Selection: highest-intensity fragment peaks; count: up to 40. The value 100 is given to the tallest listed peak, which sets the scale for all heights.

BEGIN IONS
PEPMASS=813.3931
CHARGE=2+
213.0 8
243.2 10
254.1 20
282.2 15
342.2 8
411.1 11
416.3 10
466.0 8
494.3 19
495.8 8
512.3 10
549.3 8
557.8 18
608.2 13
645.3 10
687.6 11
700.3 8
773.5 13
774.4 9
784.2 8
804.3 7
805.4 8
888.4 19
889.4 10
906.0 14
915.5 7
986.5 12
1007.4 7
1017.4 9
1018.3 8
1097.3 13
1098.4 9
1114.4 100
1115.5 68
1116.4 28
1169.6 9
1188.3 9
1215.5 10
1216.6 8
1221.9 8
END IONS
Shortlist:
1. [Ammonia-loss]-QGIETPEDQNDLRK 99%
PTMs: ammonia loss on the N-terminus
Elemental formula: C67H108N20O27
Monoisotopic mass: 1624.7693 Da
Mass error: +1.5 ppm
Bonds covered: 8 of 13
Observed mass: 1624.772 Da
Order not fixed by the main ion series: Q1-I3, N10-D11, L12-K14
Peak annotations: y9 1114.4; y9 M+1 1115.5; a3 254.1; b5-H2O 494.3; y7 888.4; y9++ 557.8; b3 282.2; y6 773.5; y10++ 608.2; b4 411.1; y3 416.3; y5 645.3; b5 512.3; y10 1215.5; y7 M+1 889.4; y8 1017.4; y10 M+1 1216.6; parent-H2O++ 804.3

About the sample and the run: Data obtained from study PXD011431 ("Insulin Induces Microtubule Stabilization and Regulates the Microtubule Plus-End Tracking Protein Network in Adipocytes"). The study covers Rattus norvegicus and Mus musculus. The study asks how insulin regulates microtubules and the plus-end tracking protein network, centred on CLASP2 and G2L1, in 3T3-L1 adipocytes. Targeted phosphoproteomics of immunoprecipitated proteins in insulin-treated versus untreated cells, and G2L1 interactome studies, were done by gel-based LC-MS. Fragment m/z values are accurate only to about 0.5.